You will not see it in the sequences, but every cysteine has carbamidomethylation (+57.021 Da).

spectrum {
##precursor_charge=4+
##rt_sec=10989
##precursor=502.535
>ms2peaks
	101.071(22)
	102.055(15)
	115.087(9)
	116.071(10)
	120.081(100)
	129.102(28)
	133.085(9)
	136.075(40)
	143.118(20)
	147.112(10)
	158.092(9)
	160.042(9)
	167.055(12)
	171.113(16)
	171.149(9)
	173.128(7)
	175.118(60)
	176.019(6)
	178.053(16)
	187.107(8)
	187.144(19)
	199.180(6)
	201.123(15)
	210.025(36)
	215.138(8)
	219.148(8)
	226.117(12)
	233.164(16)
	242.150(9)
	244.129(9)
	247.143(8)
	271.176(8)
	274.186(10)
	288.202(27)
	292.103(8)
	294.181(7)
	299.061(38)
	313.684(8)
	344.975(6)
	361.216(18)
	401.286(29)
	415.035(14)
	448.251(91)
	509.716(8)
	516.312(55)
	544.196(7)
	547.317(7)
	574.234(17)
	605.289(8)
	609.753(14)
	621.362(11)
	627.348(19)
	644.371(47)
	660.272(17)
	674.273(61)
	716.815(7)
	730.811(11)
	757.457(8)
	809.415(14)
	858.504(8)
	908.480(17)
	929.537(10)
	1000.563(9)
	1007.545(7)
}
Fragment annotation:
| m/z | ion |
|---|---|
| 175.118 | y_1 +R |
| 288.202 | y_2 +I |
| 401.286 | y_3 +I |
| 516.312 | y_4 +D |
| 644.371 | y_5 +Q |
| 757.457 | y_6 +L |
| 858.504 | y_7 +T |
| 929.537 | y_8 +A |
| 1000.563 | y_9 +A |
| 809.415 | b_6 |
| 908.480 | b_7 +V |
| 1007.545 | b_8 +V |
| 158.092 | y_1-NH3 |
| 271.176 | y_2-NH3 |
| 627.348 | y_5-NH3 |
| 313.684 | y_5-H2O++ |
| 226.117 | int AAT-H2O |
| 242.150 | int VAA |
| 244.129 | int AAT |
| 101.071 | immonium Q |
| 102.055 | immonium E |
| 120.081 | immonium F |
| 136.075 | immonium Y |
Leading candidate: LKQEYFVVAATLQDIIR - 99%
Molecular formula: C93H151N23O26 | Calculated mass: 2006.1201 Da | Explained intensity: 45% | Cleavages seen: 11 of 16 | Stretches of unproven order: L1-F6

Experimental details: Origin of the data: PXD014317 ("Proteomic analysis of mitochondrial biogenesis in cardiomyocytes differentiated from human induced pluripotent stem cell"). The study's record names Homo sapiens and Mus musculus. Experimental condition: material: iPSC-derived cardiomyocytes; time: day 13 of differentiation; extract: mitochondria-enriched protein extract. Protease for the digest: trypsin. What were the spectra measured on? Q Exactive.